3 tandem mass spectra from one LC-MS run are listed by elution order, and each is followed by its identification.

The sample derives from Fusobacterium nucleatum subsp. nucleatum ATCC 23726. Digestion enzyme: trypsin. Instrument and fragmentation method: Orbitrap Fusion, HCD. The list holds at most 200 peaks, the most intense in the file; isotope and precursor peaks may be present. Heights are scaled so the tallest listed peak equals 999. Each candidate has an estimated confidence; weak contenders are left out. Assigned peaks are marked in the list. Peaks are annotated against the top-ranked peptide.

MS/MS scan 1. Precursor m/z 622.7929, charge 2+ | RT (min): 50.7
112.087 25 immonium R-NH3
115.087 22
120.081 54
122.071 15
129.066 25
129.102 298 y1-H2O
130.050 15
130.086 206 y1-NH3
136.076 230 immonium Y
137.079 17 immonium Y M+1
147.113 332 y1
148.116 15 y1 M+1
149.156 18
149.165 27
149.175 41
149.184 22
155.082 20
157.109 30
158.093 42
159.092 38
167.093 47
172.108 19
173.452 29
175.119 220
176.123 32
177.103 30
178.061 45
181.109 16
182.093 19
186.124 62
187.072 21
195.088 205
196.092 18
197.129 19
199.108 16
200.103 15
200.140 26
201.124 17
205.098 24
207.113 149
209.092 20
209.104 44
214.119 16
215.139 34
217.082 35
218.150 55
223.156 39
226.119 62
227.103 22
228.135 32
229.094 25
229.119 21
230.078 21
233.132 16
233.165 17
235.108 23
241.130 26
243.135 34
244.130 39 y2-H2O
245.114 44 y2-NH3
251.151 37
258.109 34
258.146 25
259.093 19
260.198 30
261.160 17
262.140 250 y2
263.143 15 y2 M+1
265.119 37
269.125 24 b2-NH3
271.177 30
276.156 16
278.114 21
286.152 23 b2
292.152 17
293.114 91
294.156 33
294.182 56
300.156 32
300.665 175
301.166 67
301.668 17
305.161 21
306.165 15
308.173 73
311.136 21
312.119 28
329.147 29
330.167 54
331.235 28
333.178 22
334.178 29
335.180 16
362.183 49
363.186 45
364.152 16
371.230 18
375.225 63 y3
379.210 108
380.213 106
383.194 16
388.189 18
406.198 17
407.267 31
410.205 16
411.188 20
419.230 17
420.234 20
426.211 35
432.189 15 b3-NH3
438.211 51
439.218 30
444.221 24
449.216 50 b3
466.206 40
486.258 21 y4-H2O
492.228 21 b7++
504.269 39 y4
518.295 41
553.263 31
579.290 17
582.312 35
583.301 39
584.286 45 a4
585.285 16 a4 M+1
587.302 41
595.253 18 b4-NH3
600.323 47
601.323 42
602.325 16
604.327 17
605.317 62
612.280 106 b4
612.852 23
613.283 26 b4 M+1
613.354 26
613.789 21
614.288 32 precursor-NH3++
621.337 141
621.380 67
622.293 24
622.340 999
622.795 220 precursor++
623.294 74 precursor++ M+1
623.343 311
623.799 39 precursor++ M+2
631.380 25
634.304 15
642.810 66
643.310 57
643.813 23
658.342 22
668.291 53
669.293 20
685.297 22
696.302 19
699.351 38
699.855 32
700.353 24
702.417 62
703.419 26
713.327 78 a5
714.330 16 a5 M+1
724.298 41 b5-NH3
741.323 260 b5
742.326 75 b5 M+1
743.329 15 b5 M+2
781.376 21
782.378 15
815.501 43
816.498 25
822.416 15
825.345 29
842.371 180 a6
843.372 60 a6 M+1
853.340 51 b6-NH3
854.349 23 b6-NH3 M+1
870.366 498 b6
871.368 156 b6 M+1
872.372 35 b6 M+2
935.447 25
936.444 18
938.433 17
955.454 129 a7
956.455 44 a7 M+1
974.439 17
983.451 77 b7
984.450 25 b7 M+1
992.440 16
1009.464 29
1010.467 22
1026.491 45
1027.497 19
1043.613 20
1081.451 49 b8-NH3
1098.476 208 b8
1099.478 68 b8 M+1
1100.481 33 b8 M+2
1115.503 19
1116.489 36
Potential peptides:
- REYYEELDK | secure
Chemical formula: C55H81N13O20; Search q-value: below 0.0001; Measured neutral mass: 1243.571 Da
Further peaks fit a co-eluting peptide: AGEAHLGHVFEDGPRDR/3 at m/z 621.64, with b2 129.066, y1 175.119, b3 258.109, b4 329.147, b5 466.206, b6 579.290, y5 600.323

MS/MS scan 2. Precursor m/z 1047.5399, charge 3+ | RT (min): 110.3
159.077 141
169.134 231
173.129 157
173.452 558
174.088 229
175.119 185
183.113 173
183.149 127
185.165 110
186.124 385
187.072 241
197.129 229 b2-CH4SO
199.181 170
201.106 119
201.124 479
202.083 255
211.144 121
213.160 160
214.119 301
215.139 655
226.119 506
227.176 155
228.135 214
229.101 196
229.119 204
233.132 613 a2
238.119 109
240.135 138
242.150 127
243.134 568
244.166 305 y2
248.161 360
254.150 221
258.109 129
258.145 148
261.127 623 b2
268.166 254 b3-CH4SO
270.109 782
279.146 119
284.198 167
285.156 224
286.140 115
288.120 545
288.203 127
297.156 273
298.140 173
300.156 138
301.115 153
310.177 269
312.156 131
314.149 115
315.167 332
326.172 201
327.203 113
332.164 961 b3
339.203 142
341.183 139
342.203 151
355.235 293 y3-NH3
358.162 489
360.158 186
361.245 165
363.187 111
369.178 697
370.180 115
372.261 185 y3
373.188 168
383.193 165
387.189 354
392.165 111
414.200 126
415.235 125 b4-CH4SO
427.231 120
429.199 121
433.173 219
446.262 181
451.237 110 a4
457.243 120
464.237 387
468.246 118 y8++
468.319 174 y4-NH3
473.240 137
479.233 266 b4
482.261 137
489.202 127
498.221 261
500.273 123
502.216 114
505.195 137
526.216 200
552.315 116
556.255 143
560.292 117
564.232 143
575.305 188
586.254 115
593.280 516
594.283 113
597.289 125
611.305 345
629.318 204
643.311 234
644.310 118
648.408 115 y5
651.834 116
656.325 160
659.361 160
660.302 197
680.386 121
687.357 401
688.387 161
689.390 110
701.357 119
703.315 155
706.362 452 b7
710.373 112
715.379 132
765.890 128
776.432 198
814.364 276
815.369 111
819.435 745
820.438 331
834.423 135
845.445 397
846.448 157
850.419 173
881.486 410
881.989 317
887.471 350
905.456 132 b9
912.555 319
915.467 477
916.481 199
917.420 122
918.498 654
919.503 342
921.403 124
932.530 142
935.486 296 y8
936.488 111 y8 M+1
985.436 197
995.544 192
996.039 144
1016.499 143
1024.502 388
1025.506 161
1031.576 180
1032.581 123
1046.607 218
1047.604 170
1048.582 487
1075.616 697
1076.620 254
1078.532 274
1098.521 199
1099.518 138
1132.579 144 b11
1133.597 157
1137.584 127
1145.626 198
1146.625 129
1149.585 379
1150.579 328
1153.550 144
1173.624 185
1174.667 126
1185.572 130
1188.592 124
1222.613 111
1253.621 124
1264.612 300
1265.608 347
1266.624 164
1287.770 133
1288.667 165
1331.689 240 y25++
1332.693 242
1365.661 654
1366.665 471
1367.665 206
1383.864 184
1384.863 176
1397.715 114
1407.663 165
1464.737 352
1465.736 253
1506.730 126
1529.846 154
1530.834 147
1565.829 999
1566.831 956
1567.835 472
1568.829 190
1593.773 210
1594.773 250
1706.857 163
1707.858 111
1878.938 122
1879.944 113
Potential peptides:
- M(ox)IAFIGGAQINPYGDLNSTIIGDDYIKPK | probable
Chemical formula: C142H222N34O44S; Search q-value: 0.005; Measured neutral mass: 3139.598 Da

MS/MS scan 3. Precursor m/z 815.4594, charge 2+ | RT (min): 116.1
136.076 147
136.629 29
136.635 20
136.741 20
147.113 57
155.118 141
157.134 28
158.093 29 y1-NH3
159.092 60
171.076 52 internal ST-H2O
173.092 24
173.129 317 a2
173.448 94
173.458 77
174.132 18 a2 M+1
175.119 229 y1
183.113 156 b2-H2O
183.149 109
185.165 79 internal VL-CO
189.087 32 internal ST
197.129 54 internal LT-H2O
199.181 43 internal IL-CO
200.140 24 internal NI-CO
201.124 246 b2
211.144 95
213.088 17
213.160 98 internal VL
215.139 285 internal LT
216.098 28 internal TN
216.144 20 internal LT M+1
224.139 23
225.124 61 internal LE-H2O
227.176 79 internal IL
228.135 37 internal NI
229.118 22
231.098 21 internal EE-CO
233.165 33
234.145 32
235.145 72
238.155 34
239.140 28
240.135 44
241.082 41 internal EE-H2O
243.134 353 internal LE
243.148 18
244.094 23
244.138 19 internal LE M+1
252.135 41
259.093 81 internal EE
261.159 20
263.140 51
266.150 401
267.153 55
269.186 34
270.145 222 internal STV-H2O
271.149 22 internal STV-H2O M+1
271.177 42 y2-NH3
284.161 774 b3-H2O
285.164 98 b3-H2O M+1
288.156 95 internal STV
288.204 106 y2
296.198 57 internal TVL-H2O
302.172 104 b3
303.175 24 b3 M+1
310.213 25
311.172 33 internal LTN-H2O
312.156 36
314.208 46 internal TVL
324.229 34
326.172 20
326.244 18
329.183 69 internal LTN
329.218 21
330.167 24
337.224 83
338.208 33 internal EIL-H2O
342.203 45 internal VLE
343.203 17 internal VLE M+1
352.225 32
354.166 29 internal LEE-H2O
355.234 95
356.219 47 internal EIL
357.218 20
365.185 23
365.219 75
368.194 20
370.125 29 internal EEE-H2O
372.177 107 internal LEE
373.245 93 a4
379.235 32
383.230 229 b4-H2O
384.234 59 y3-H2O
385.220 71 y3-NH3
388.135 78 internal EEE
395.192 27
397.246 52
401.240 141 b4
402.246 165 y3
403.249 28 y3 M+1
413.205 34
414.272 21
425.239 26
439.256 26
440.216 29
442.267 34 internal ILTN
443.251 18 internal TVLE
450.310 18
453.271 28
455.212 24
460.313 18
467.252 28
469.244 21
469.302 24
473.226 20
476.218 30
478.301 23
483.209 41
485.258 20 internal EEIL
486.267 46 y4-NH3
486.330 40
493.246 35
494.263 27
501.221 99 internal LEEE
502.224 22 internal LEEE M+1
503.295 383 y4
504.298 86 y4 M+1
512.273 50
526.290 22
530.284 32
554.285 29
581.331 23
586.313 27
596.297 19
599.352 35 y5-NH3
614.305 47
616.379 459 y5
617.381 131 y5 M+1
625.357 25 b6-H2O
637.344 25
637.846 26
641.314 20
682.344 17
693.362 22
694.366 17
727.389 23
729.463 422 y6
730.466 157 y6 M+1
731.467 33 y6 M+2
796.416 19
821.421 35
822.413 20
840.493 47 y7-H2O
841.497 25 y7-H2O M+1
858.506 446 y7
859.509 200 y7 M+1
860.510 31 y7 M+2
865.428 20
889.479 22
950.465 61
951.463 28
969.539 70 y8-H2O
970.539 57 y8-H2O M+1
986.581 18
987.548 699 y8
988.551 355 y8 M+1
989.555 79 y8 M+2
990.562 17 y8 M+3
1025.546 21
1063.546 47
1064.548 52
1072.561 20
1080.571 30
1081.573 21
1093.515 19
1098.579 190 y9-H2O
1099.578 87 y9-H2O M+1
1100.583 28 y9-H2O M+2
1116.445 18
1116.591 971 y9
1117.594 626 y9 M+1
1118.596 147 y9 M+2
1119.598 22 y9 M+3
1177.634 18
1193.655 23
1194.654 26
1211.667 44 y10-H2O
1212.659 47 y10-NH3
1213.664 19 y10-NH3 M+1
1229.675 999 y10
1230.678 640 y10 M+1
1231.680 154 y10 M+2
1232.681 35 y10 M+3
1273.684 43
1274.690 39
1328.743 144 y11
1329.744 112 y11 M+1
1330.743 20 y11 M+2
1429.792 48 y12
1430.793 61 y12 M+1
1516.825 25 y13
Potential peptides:
- LSTVLEEEILTNIR | secure
Chemical formula: C71H124N18O25; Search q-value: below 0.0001; Measured neutral mass: 1628.904 Da